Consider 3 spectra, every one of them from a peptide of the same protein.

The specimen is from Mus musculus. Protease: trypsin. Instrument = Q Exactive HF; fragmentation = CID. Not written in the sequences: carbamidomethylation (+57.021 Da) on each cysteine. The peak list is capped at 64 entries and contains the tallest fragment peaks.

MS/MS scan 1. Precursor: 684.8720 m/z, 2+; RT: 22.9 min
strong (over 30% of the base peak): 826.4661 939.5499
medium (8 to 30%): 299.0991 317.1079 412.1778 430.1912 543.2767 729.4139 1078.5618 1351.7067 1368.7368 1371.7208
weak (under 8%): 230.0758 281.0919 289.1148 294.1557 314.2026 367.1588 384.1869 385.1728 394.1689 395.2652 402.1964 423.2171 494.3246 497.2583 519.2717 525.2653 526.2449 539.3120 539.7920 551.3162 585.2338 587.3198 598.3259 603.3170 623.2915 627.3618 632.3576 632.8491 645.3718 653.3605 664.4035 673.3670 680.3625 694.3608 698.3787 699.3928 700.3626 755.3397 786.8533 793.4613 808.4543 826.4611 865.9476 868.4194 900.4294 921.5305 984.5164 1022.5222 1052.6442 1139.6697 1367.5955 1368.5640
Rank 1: DNSILPPLDKEK 99%
Peak annotations:
m/z 230.08: b2
m/z 289.11: a3
m/z 299.10: b3-H2O
m/z 317.11: b3
m/z 402.20: a4
m/z 412.18: b4-H2O
m/z 430.19: b4
m/z 519.27: y4
m/z 525.27: b5-H2O
m/z 526.24: b5-NH3
m/z 543.28: b5
m/z 551.32: internal PPLDK
m/z 603.32: b11-NH3++
m/z 623.29: b6-NH3
m/z 627.36: y11++
m/z 632.36: y5
m/z 680.36: internal PPLDKE
m/z 729.41: y6
m/z 808.45: y7-H2O
m/z 826.47: y7
m/z 921.53: y8-H2O
m/z 939.55: y8
m/z 1052.64: y9
m/z 1139.67: y10
m/z 1368.74: precursor

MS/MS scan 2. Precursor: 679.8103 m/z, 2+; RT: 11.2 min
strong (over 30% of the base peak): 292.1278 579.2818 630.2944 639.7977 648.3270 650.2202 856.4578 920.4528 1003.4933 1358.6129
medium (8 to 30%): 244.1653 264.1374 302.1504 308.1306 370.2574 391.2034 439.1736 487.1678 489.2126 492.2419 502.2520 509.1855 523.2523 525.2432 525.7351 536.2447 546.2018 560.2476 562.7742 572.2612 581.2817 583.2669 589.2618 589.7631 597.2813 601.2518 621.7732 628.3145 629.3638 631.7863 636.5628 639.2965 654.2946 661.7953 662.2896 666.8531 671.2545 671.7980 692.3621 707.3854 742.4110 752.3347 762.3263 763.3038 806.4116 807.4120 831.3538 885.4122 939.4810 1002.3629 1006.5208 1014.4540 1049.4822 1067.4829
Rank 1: YQM[+15.9949]NNISTM[+15.9949]PK 99%
Peak annotations:
m/z 244.17: y2
m/z 264.14: a2
m/z 292.13: b2
m/z 391.20: y3
m/z 489.21: b4-CH4SO
m/z 492.24: y4
m/z 525.24: y9-H2O++
m/z 525.74: y9-NH3++
m/z 579.28: y5
m/z 589.26: y10-H2O++
m/z 589.76: y10-NH3++
m/z 650.22: b5-NH3
m/z 692.36: y6
m/z 742.41: y7-CH4SO
m/z 762.33: b6-H2O
m/z 763.30: b6-NH3
m/z 806.41: y7
m/z 920.45: y8
m/z 1003.49: y9-CH4SO
m/z 1049.48: y9-H2O
m/z 1067.48: y9
m/z 1358.61: precursor

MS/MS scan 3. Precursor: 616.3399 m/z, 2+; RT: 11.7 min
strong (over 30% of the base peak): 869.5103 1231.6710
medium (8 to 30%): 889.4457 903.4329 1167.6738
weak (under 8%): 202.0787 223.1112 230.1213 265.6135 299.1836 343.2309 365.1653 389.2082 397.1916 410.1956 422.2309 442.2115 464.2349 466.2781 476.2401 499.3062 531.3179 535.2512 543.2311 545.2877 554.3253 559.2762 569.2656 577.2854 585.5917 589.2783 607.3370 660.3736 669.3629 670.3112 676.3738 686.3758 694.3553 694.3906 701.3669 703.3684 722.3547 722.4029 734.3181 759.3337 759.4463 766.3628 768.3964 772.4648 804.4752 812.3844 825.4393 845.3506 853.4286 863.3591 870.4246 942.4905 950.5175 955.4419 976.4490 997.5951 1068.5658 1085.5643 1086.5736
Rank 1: M[+15.9949]SKPGAISTPVK 99%
Peak annotations:
m/z 343.23: y3
m/z 442.21: b4-H2O
m/z 499.31: y10++
m/z 531.32: y5
m/z 607.34: precursor-H2O++
m/z 701.37: b7
m/z 772.46: y8
m/z 869.51: y9
m/z 889.45: b9
m/z 997.60: y10
m/z 1085.56: b11
m/z 1086.57: b11 M+1
m/z 1231.67: precursor

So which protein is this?
Tight junction protein 1 (Tjp1, P39447).